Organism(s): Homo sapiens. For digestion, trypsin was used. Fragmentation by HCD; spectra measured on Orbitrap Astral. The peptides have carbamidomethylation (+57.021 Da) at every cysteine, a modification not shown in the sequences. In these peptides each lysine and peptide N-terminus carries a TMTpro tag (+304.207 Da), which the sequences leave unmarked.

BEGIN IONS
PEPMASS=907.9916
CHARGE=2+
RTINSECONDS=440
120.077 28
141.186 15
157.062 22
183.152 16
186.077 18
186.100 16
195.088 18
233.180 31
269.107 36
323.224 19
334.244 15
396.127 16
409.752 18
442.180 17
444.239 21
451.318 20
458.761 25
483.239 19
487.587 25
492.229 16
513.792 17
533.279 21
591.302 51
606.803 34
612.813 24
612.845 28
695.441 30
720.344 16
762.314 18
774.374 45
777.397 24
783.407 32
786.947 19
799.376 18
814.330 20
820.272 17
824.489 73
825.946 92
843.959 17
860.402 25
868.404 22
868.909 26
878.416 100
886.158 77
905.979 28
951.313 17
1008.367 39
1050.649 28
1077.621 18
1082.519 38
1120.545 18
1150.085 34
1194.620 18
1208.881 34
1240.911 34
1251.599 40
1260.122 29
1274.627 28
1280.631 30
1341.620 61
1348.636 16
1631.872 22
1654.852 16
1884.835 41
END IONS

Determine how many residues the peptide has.
Length: 11 residues.

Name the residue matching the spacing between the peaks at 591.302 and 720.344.
The step is 129.042; glutamate (E) has residue mass 129.043 and matches it.

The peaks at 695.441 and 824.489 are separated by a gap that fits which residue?
The gap comes to 129.048. The residue that fits is glutamate (E), residue mass 129.043.

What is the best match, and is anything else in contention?
GNDESAIEMIK (confidence 99%)

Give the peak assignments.
334.24: a1
451.32: y1
591.30: b3
612.85: y8++
695.44: y3
720.34: b4
824.49: y4
860.40: b6-H2O
878.42: b6
1077.62: y7-H2O
1120.55: b8
1251.60: b9

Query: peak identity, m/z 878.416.
The peak at m/z 878.416 belongs to b6, i.e. the first 6 residues (GNDESA), charge 1+.

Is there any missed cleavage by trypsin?
Zero.

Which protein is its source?
WD repeat-containing protein 11 (WDR11, Q9BZH6), residues 565 to 575.

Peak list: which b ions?
b3, b4, b6, b8 and b9.